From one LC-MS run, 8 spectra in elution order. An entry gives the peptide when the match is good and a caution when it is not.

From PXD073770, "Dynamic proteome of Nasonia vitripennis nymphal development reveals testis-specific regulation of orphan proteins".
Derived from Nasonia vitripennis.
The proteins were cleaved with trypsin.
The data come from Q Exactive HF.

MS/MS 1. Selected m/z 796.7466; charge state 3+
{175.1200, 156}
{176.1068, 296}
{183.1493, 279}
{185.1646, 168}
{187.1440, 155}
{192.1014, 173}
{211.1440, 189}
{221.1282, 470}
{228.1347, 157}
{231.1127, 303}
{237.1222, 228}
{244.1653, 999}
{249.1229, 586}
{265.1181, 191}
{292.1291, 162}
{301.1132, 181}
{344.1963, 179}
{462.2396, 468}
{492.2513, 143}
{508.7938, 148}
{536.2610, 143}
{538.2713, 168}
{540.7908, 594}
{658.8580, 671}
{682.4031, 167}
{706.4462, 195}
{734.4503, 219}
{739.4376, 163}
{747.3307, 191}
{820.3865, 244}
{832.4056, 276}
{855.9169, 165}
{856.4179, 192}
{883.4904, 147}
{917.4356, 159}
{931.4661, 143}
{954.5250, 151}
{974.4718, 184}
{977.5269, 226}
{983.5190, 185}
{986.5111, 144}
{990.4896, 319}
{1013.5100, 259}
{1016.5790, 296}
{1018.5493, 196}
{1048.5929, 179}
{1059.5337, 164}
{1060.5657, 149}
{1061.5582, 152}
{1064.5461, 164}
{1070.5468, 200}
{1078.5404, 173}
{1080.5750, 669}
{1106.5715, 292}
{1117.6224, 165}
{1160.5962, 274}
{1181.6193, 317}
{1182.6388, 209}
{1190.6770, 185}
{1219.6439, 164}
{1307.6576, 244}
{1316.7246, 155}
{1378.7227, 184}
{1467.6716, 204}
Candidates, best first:
1. FTINYSMLHVTPPM(ox)GPPEVLK at M+1, 90%
Modifications: oxidation on M14; Calculated monoisotopic mass: 2386.2065 Da; Share of listed intensity explained: 30%; From protein: Sulfide:quinone oxidoreductase, mitochondrial (A0A7M7G480)
Fragment ions: 221.1282 [a2]; 231.1127 [b2-H2O]; 249.1229 [b2]; 344.1963 [b3-H2O]; 508.7938 [y10-CH4SO^2+]; 540.7908 [y10^2+]; 682.4031 [y6]; 739.4376 [y7]; 983.5190 [y9]; 1013.5100 [y18^2+]; 1016.5790 [y10-CH4SO]; 1080.5750 [y10]; 1117.6224 [y11-CH4SO]; 1181.6193 [y11]; 1307.6576 [b11]

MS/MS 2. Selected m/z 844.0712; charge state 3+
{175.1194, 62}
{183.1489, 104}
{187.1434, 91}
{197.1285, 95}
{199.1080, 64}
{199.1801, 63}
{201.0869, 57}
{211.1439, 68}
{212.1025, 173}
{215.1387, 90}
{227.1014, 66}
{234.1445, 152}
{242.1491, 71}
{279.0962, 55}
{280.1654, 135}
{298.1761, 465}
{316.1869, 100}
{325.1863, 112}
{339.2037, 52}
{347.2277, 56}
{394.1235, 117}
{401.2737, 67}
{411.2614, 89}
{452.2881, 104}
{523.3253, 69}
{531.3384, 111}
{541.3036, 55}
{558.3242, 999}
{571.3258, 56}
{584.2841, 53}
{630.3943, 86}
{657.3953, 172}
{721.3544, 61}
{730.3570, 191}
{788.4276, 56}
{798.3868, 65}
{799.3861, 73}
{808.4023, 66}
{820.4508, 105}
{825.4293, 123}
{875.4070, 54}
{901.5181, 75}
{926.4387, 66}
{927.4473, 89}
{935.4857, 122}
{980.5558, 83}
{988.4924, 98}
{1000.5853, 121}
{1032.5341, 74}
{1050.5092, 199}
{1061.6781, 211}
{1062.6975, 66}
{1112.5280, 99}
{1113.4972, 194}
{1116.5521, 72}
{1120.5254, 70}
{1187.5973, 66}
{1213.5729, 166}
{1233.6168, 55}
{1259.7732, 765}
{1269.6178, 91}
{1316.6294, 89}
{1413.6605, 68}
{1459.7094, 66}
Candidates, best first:
1. LGAPIAGNMYQAEYDDYVPNISK at M+1, 99%
Modifications: none; Calculated monoisotopic mass: 2528.1893 Da; Share of listed intensity explained: 40%; From protein: Uncharacterized protein (100124111, A0A7M7IUD7)
Fragment ions: 234.1445 [y2]; 242.1491 [b3]; 325.1863 [int(PNI)]; 339.2037 [b4]; 347.2277 [y3]; 394.1235 [int(YDD)]; 452.2881 [b5]; 523.3253 [b6]; 541.3036 [y5-NH3]; 558.3242 [y5]; 584.2841 [int(PIAGNM)]; 657.3953 [y6]; 808.4023 [b9-NH3]; 820.4508 [y7]; 825.4293 [b9]; 935.4857 [y8]; 988.4924 [b10]; 1050.5092 [y9]; 1116.5521 [b11]; 1187.5973 [b12]; 1213.5729 [y10]; 1316.6294 [b13]; 1413.6605 [y12]

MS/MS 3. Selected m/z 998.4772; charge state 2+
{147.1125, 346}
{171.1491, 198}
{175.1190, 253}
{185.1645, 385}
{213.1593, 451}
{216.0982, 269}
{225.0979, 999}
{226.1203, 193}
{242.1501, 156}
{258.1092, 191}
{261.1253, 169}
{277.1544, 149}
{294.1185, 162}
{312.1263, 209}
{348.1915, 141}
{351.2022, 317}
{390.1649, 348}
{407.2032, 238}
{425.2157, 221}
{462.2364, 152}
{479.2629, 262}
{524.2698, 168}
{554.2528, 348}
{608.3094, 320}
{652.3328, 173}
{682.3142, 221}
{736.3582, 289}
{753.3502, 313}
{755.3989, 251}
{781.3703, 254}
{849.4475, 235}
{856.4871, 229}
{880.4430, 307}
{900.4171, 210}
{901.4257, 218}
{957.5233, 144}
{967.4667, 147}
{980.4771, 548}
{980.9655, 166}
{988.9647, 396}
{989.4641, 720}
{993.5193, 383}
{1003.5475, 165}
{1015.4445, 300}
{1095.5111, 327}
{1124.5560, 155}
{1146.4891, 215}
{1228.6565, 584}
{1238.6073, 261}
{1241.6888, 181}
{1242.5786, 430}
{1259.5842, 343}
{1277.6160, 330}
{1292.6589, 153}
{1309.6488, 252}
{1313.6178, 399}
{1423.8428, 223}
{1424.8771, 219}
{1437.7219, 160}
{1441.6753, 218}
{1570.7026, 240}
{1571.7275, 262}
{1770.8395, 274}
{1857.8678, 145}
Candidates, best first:
1. HSSIEQAFDMLQEQGFK at M+1, 99%
Modifications: none; Calculated monoisotopic mass: 1993.9204 Da; Share of listed intensity explained: 57%; From protein: BTB domain-containing protein (100122525, A0A7M7IXL5)
Fragment ions: 147.1125 [y1]; 225.0979 [b2]; 242.1501 [int(LQ)]; 258.1092 [int(EQ)]; 277.1544 [y2-NH3]; 294.1185 [b3-H2O]; 312.1263 [b3]; 351.2022 [y3]; 407.2032 [b4-H2O]; 425.2157 [b4]; 462.2364 [y4-NH3]; 479.2629 [y4]; 554.2528 [b5]; 608.3094 [y5]; 682.3142 [b6]; 736.3582 [y6]; 753.3502 [b7]; 849.4475 [y7]; 900.4171 [b8]; 901.4257 [b8 M+1]; 980.4771 [y8]; 988.9647 [precursor-H2O^2+]; 989.4641 [precursor-NH3^2+]; 1015.4445 [b9]; 1095.5111 [y9]; 1146.4891 [b10]; 1242.5786 [y10]; 1259.5842 [b11]; 1313.6178 [y11]; 1441.6753 [y12]; 1570.7026 [y13]; 1770.8395 [y15]; 1857.8678 [y16]

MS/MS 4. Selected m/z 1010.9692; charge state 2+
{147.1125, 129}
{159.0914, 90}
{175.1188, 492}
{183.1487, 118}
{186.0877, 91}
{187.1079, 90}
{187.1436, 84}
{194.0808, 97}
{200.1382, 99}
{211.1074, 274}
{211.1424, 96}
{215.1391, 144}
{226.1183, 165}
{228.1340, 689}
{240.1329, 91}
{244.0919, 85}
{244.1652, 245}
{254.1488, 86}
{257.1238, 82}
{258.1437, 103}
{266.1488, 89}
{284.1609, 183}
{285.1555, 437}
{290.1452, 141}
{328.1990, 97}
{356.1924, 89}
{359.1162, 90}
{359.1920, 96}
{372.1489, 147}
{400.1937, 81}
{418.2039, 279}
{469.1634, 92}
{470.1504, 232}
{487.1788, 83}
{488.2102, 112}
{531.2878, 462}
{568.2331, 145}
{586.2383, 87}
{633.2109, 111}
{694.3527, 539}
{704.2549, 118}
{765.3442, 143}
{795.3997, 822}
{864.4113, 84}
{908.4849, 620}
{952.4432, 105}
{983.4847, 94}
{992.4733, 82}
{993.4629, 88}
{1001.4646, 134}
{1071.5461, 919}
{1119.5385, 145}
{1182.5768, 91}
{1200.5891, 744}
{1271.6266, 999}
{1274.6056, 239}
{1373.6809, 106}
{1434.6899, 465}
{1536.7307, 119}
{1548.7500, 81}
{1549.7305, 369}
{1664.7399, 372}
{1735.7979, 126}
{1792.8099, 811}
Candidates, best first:
1. VQGADDYAEYLTYLQDR at M+1, 99%
Modifications: none; Calculated monoisotopic mass: 2018.9222 Da; Share of listed intensity explained: 70%
Fragment ions: 175.1188 [y1]; 186.0877 [int(QG)]; 187.1436 [int(LT-CO)]; 200.1382 [a2]; 211.1074 [b2-NH3]; 215.1391 [int(LT)]; 228.1340 [b2]; 244.0919 [int(QD)]; 257.1238 [int(QGA)]; 285.1555 [b3]; 290.1452 [y2]; 328.1990 [a4]; 356.1924 [b4]; 372.1489 [int(QGAD)]; 400.1937 [y3-H2O]; 418.2039 [y3]; 531.2878 [y4]; 568.2331 [b6-H2O]; 694.3527 [y5]; 795.3997 [y6]; 908.4849 [y7]; 1001.4646 [precursor-H2O^2+]; 1071.5461 [y8]; 1182.5768 [y9-H2O]; 1200.5891 [y9]; 1271.6266 [y10]; 1434.6899 [y11]; 1664.7399 [y13]; 1792.8099 [y15]

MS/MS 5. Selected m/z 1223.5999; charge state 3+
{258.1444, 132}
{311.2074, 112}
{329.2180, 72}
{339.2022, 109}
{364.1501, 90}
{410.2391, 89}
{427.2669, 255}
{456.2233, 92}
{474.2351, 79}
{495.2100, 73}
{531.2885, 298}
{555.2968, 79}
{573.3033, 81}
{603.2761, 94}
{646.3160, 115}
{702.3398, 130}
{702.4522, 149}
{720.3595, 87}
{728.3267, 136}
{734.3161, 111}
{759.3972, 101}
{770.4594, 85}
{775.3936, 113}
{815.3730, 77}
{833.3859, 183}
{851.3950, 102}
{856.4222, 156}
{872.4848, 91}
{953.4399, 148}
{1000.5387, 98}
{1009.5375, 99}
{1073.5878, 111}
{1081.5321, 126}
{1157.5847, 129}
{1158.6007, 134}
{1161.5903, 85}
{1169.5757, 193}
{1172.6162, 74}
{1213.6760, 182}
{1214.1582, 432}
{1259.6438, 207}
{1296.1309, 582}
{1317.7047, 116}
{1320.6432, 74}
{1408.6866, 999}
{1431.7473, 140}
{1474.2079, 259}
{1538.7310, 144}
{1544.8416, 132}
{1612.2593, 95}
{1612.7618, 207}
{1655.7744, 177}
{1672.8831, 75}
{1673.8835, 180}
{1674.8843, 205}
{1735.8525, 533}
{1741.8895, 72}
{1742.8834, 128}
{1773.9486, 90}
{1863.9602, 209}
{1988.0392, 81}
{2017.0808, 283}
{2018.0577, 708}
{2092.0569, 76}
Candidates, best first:
1. VGTVSFEMPQPGDMVLDKPYSESTAQLIDQEVR at M+2, 99%
Modifications: none; Calculated monoisotopic mass: 3665.7593 Da; Share of listed intensity explained: 48%; From protein: AAA+ ATPase domain-containing protein (A0A7M7G7F1)
Fragment ions: 258.1444 [b3]; 339.2022 [b4-H2O]; 364.1501 [int(SFE)]; 531.2885 [y4]; 573.3033 [b6-H2O]; 646.3160 [y5]; 702.3398 [b7-H2O]; 720.3595 [b7]; 759.3972 [y6]; 833.3859 [b8-H2O]; 851.3950 [b8]; 872.4848 [y7]; 1000.5387 [y8]; 1161.5903 [y20^2+]; 1172.6162 [y10]; 1259.6438 [y11]; 1296.1309 [y23^2+]; 1408.6866 [y25^2+]; 1474.2079 [y26^2+]; 1538.7310 [y27^2+]; 1612.2593 [y28^2+]; 1612.7618 [y28^2+ M+1]; 1655.7744 [y29^2+]; 1735.8525 [y15]; 1863.9602 [y16]; 2092.0569 [y18]

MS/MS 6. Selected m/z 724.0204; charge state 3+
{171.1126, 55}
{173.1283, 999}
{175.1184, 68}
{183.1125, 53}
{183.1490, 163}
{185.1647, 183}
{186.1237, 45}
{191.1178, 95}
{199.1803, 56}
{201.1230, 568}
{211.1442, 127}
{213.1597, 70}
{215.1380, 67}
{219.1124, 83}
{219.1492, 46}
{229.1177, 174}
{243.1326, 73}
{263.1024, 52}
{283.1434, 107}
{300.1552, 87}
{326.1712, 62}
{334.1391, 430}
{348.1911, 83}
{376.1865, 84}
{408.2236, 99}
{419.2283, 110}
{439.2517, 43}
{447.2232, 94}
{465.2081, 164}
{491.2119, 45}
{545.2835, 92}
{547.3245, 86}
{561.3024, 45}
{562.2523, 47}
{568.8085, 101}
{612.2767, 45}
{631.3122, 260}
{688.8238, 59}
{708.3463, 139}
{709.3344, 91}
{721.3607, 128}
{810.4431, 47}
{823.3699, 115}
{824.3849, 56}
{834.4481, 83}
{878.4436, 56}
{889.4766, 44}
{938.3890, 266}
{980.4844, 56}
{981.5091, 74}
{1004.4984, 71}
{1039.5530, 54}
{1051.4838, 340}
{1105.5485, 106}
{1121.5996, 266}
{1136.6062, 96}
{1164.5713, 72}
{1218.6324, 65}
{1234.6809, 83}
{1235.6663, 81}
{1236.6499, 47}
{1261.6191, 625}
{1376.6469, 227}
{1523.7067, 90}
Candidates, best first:
1. ISEQEKM(diox)KLQEFTENQR, 35%
2. LGNVC(cam)HLEENDVRSDKER, 15%
3. none of these, 50%
More than one sequence is compatible with the scan.
Fragment ions (best match): 173.1283 [a2]; 175.1184 [y1]; 183.1125 [b2-H2O]; 201.1230 [b2]; 1051.4838 [y8]; 1164.5713 [y9]; 1376.6469 [b11]

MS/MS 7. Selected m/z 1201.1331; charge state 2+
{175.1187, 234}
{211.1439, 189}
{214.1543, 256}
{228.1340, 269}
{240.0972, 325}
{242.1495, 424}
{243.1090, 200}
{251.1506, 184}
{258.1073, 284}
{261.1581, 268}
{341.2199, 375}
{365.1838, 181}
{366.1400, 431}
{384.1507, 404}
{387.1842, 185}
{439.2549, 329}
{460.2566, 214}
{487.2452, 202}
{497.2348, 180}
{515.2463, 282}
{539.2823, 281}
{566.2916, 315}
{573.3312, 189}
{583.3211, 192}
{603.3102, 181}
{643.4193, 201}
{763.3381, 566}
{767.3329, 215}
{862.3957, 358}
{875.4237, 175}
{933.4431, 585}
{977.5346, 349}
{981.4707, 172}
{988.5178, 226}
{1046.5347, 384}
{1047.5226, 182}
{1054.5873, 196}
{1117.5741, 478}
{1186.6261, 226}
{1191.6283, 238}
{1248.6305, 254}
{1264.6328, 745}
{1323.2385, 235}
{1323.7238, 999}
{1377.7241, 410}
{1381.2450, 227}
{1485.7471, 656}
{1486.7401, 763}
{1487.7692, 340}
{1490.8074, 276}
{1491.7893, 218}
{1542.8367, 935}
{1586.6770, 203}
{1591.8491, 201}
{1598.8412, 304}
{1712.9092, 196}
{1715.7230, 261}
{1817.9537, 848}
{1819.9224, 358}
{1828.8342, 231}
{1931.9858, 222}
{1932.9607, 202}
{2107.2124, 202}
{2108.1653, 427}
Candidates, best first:
1. QLVQNPETLIFALAVC(cam)AQQEK at M+1, 98%
Modifications: carbamidomethylation on C16; Calculated monoisotopic mass: 2399.2519 Da; Share of listed intensity explained: 36%; From protein: TROVE domain-containing protein (100120795, A0A7M7G5R2)
Fragment ions: 214.1543 [a2]; 242.1495 [b2]; 341.2199 [b3]; 387.1842 [y3-NH3]; 515.2463 [y4-NH3]; 566.2916 [b5-NH3]; 583.3211 [b5]; 603.3102 [y5]; 763.3381 [y6]; 862.3957 [y7]; 933.4431 [y8]; 1046.5347 [y9]; 1117.5741 [y10]; 1191.6283 [precursor-H2O^2+]; 1264.6328 [y11]; 1377.7241 [y12]; 1490.8074 [y13]; 1591.8491 [y14]; 1817.9537 [y16]; 1931.9858 [y17]

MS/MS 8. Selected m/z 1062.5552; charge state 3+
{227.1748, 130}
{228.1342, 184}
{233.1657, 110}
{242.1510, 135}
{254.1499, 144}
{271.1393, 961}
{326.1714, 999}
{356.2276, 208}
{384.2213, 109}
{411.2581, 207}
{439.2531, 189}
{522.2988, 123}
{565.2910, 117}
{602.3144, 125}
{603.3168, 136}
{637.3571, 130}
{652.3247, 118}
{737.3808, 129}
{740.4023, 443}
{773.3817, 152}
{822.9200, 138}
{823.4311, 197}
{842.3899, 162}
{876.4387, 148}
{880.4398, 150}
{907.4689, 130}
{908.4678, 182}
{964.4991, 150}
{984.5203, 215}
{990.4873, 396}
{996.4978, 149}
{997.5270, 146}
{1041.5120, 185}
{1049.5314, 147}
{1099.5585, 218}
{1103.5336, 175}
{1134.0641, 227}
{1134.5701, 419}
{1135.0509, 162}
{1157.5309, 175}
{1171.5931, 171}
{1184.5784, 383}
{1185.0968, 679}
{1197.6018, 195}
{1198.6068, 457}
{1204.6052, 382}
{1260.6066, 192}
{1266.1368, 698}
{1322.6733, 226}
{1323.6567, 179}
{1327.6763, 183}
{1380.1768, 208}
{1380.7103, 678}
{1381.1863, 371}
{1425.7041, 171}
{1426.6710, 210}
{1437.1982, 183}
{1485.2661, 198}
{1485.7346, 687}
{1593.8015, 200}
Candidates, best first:
1. TIPLDIYTGIDDEIAKEVAEFLGFKEEK at M+2, 90%
Modifications: none; Calculated monoisotopic mass: 3182.6275 Da; Share of listed intensity explained: 26%; From protein: Succinate--CoA ligase [GDP-forming] subunit beta, mitochondrial (100123453, A0A7M7QLG8)
Fragment ions: 522.2988 [b5-H2O]; 737.3808 [y6]; 997.5270 [y8]; 1134.0641 [y20^2+]; 1134.5701 [y20^2+ M+1]; 1184.5784 [y21^2+]; 1197.6018 [y10]; 1198.6068 [y10 M+1]; 1266.1368 [y22^2+]; 1322.6733 [y23^2+]; 1380.1768 [y24^2+]; 1381.1863 [b25-H2O^2+]; 1425.7041 [y12]; 1485.2661 [y26^2+]